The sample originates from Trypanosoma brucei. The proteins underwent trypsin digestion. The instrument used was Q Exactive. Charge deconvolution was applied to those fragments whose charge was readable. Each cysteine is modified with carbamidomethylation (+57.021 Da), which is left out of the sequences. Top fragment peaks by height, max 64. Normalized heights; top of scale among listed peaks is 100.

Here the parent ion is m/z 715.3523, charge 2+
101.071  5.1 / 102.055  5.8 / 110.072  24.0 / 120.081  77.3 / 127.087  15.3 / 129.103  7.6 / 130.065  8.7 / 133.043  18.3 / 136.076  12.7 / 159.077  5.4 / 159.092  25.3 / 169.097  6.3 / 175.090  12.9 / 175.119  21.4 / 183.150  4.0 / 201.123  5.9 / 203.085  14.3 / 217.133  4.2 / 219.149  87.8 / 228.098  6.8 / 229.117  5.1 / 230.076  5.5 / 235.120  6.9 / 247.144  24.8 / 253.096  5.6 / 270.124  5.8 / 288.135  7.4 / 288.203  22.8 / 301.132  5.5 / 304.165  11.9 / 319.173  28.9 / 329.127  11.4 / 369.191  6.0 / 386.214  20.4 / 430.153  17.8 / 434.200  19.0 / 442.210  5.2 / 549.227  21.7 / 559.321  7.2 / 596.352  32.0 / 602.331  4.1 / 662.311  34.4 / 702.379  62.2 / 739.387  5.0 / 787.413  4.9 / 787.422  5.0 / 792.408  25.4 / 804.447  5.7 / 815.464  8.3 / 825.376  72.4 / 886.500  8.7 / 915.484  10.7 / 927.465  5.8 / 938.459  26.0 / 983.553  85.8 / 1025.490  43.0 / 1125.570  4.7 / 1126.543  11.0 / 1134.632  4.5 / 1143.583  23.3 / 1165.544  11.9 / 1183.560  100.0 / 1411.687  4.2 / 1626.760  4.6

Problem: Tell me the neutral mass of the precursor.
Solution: 1428.690 Da [(m/z − 1.00728) × 2].

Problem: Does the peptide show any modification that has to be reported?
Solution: No.

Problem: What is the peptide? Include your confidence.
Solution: FVGTSLYIDDSGR, probability 99%

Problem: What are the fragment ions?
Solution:
120.081 → immonium F
136.076 → immonium Y
159.077 → int. GT
175.119 → y1
201.123 → int. SL
219.149 → a2
229.117 → int. ID
247.144 → b2
304.165 → b3
319.173 → y3
434.200 → y4
549.227 → y5
662.311 → y6
825.376 → y7
938.459 → y8
1025.490 → y9
1126.543 → y10
1165.544 → y11-H2O
1183.560 → y11

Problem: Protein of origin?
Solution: Uncharacterized protein (Tb11.01.1670, Q383T8), residues 119 to 131.